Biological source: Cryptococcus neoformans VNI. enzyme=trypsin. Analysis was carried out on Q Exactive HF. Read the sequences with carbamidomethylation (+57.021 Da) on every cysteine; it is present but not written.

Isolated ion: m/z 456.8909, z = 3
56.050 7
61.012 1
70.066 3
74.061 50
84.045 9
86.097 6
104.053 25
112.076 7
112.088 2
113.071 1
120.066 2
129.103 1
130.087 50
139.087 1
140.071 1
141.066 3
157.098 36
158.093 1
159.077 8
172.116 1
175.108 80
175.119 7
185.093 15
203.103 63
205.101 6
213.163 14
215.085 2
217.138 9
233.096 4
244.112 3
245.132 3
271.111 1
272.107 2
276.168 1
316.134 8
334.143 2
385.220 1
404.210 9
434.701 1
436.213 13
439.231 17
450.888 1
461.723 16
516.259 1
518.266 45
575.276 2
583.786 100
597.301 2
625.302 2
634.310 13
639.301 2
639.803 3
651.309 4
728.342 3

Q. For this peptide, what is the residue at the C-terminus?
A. R (arginine).

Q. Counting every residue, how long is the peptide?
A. 11 amino acid residues.

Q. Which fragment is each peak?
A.
175.119  y1 +R
276.168  y2 +T
439.231  y3 +Y
651.309  y5 +PD
404.210  y6^2+ +R
461.723  y7^2+ +D
518.266  y8^2+ +I
583.786  y9^2+ +M
634.310  y10^2+ +T
203.103  b2 +TT
334.143  b3 +M
158.093  y1-NH3
575.276  y9-NH3^2+
625.302  y10-H2O^2+
185.093  b2-H2O
316.134  b3-H2O
74.061  a1
175.108  a2
450.888  parent-H2O^3+
205.101  int(TM-CO)
215.085  int(TM-H2O)
217.138  int(MI-CO)
233.096  int(TM)
245.132  int(MI)
385.220  int(IDR)
516.259  int(MIDR)
70.066  Imm-P
86.097  Imm-L/I
104.053  Imm-M
112.088  Imm-R-NH3

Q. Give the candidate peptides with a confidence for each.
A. TTMIDRPDYTR 99%

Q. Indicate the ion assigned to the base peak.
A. m/z 583.786 corresponds to y9^2+, i.e. the last 9 residues (MIDRPDYTR), charge 2+.

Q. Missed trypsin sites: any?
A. The peptide contains none.

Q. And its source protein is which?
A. Glucose-methanol-choline oxidoreductase (CNAG_05258, J9VS38), residues 77 to 87.